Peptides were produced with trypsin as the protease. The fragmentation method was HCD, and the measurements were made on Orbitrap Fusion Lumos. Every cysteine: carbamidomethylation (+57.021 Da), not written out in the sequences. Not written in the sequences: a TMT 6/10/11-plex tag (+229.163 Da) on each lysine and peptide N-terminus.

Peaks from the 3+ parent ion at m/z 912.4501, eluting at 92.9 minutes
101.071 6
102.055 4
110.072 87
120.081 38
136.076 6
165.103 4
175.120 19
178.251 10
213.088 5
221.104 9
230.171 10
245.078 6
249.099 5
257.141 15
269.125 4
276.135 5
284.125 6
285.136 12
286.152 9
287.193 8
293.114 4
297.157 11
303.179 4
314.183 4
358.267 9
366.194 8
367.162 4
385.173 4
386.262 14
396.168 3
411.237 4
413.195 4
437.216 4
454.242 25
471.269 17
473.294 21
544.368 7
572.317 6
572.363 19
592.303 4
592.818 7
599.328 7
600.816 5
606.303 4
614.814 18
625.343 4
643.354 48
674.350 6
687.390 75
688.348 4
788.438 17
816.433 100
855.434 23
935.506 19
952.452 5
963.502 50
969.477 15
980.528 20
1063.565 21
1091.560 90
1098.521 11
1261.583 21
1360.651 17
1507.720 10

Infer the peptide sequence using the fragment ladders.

The precursor is at m/z 912.4501, its charge is 3+, and its neutral mass is 2734.328 Da.

For the y series, read from the C-terminus and start from water plus a proton (19.018):
y1 175.120: +156.102 = R
y2 303.179: +128.059 = Q
y4 471.269: +168.090 = a gap consistent with A + P
y5 572.317: +101.048 = T
y6 643.354: +71.037 = A
y8 855.434: +212.080 = a gap consistent with D + P
y9 969.477: +114.043 = N
y10 1098.521: +129.044 = E
y11 1261.583: +163.062 = Y
y12 1360.651: +99.068 = V
y13 1507.720: +147.069 = F
Gap from the last y ion to MH+: 1227.62 = a stretch that the mass alone does not identify

Stepping through the b ions from the N-terminus, beginning from a proton (1.007):
b1 287.193: +286.186 = G with the terminal +229.16
b2 386.262: +99.069 = V
b3 473.294: +87.032 = S
b4 572.363: +99.069 = V
b5 687.390: +115.027 = D
b6 816.433: +129.043 = E
b7 963.502: +147.069 = F
b8 1091.560: +128.058 = Q

Between the cleavages of b 1091.560 and y 1507.720, by the precursor mass: 137.06 = H

Combined: GVSVDEFQHFVYEN<gap 212.080>AT<gap 168.090>QR. These steps give only the mass of each gap.

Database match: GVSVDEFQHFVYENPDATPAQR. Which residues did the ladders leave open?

The gap of 212.080 is PD, calculated 212.080.
The gap of 168.090 is PA, calculated 168.090.
Peptide mass: 2734.319 Da (calculated).

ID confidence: near certain
Fragment matches:
- immonium Q, 101.071
- immonium E, 102.055
- immonium H, 110.072
- immonium F, 120.081
- immonium Y, 136.076
- y1, 175.120
- int(PD), 213.088
- intact tag, 230.171
- int(DE), 245.078
- int(HF-CO), 257.141
- int(FQ), 276.135
- int(PDA), 284.125
- int(HF), 285.136
- y2-NH3, 286.152
- b1, 287.193
- int(YE), 293.114
- int(PAQ), 297.157
- y2, 303.179
- a2, 358.267
- int(PDAT), 385.173
- b2, 386.262
- int(FQH), 413.195
- y4-NH3, 454.242
- y4, 471.269
- b3, 473.294
- a4, 544.368
- y5, 572.317
- b4, 572.363
- b9-NH3 2+, 606.303
- b9 2+, 614.814
- y6-H2O, 625.343
- y6, 643.354
- b5, 687.390
- b10 2+, 688.348
- a6, 788.438
- b6, 816.433
- y8, 855.434
- a7, 935.506
- y9-NH3, 952.452
- b7, 963.502
- y9, 969.477
- a8, 1063.565
- b8, 1091.560
- y10, 1098.521
- y11, 1261.583
- y12, 1360.651
- y13, 1507.720